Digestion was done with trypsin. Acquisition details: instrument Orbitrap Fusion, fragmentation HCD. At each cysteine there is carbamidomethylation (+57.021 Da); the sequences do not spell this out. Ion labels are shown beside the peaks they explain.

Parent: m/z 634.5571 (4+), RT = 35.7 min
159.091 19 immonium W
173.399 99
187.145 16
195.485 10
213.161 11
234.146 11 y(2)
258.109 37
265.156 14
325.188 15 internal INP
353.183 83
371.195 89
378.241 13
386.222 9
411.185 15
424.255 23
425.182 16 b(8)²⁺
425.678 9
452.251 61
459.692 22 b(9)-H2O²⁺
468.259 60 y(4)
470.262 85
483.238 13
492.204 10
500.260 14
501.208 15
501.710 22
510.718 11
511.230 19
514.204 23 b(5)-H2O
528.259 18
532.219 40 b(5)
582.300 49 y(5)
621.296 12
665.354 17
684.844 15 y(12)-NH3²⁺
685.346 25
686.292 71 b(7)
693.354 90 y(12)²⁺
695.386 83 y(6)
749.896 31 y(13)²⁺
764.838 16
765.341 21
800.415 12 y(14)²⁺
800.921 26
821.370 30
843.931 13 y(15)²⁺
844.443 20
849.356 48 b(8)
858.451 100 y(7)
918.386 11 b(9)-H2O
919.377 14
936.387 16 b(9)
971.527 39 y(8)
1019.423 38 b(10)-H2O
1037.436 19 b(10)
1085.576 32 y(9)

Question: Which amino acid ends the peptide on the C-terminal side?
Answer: Residue: lysine (K).

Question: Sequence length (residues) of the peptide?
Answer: Residue count: 23.

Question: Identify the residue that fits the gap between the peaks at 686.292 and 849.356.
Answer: Gap: 163.064 | Match: tyrosine (Y) | Residue mass: 163.063

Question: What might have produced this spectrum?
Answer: SGHSYPGYSTIGGWNLYINPHSK
Posterior probability: 0.99
Also possible: -